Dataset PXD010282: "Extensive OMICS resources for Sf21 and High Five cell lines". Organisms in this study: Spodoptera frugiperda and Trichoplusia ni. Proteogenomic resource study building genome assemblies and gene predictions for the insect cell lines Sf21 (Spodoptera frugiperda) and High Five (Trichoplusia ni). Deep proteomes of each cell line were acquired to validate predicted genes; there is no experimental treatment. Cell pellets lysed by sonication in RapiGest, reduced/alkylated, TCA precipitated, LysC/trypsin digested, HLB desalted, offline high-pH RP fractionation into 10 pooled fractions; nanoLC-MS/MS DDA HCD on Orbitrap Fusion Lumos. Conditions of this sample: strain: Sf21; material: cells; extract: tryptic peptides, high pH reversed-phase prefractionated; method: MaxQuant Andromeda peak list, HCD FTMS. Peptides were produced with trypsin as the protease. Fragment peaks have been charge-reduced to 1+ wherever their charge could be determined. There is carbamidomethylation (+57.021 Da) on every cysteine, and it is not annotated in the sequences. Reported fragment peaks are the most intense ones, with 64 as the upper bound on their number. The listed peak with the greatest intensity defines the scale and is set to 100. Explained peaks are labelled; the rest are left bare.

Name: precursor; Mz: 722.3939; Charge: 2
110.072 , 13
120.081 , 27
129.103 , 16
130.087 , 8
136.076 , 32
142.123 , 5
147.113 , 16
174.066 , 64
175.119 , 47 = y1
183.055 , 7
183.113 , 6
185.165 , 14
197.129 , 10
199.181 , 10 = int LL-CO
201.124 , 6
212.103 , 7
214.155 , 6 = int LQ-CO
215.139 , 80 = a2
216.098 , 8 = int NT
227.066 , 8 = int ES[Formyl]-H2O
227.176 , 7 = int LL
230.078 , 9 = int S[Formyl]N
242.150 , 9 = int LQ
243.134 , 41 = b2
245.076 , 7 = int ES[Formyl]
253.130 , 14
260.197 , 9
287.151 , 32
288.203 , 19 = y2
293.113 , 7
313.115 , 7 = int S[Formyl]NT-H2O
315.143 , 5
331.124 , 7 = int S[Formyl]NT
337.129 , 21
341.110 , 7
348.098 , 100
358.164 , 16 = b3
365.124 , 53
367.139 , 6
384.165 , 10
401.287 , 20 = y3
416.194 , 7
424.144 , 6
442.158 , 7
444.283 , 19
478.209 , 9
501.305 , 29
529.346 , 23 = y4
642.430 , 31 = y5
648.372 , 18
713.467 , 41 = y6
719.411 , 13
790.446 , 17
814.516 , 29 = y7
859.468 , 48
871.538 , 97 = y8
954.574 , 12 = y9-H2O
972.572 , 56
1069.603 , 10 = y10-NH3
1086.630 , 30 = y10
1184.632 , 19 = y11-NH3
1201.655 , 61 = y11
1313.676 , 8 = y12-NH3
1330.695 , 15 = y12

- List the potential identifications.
  IES[Formyl]NTGTALQLLR
Confidence: 0.90

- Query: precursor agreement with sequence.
  theoretical_mz=722.3937; error=+0.2 ppm.